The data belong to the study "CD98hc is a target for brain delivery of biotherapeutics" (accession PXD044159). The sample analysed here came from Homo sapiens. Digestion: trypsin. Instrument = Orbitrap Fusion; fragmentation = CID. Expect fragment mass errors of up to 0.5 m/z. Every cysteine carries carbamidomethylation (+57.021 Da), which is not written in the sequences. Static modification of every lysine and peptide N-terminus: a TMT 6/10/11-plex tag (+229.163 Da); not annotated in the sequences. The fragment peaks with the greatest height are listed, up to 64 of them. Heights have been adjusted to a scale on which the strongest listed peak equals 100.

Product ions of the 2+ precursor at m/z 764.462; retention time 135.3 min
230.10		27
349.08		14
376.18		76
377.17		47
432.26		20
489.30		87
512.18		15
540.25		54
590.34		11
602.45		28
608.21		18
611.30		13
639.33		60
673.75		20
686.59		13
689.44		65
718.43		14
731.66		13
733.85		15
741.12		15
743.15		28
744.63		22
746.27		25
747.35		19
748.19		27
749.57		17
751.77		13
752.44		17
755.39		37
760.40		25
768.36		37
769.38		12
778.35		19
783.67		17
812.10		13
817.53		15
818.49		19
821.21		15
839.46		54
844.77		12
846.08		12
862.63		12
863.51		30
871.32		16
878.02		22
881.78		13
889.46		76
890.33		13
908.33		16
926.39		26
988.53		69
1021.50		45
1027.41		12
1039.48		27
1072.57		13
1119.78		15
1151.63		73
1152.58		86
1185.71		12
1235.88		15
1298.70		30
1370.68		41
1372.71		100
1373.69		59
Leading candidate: FYVEASILK - 99%
Formula: C68[13C]8H120N12[15N]2O18
Matched intensity: 52%
Bond coverage: 8 of 8
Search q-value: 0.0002
Protein: VPS35 endosomal protein-sorting factor-like (VPS35L, Q7Z3J2)
Residues whose order the peaks leave open: none
Labelled peaks:
230.10		27 = ?
349.08		14 = ?
376.18		76 = y1
377.17		47 = ?
432.26		20 = ?
489.30		87 = y2
512.18		15 = a2
540.25		54 = b2
590.34		11 = ?
602.45		28 = y3
608.21		18 = ?
611.30		13 = a3
639.33		60 = b3
673.75		20 = ?
686.59		13 = ?
689.44		65 = y4
718.43		14 = ?
731.66		13 = ?
733.85		15 = ?
741.12		15 = ?
743.15		28 = ?
744.63		22 = ?
746.27		25 = ?
747.35		19 = ?
748.19		27 = ?
749.57		17 = ?
751.77		13 = ?
752.44		17 = ?
755.39		37 = precursor-H2O^2
760.40		25 = y5
768.36		37 = b4
769.38		12 = b4 13C
778.35		19 = ?
783.67		17 = ?
812.10		13 = ?
817.53		15 = ?
818.49		19 = ?
821.21		15 = ?
839.46		54 = b5
844.77		12 = ?
846.08		12 = ?
862.63		12 = ?
863.51		30 = ?
871.32		16 = ?
878.02		22 = ?
881.78		13 = ?
889.46		76 = y6
890.33		13 = y6 13C
908.33		16 = b6-H2O
926.39		26 = b6
988.53		69 = y7
1021.50		45 = b7-H2O
1027.41		12 = ?
1039.48		27 = b7
1072.57		13 = ?
1119.78		15 = ?
1151.63		73 = y8
1152.58		86 = b8
1185.71		12 = ?
1235.88		15 = ?
1298.70		30 = ?
1370.68		41 = ?
1372.71		100 = ?
1373.69		59 = ?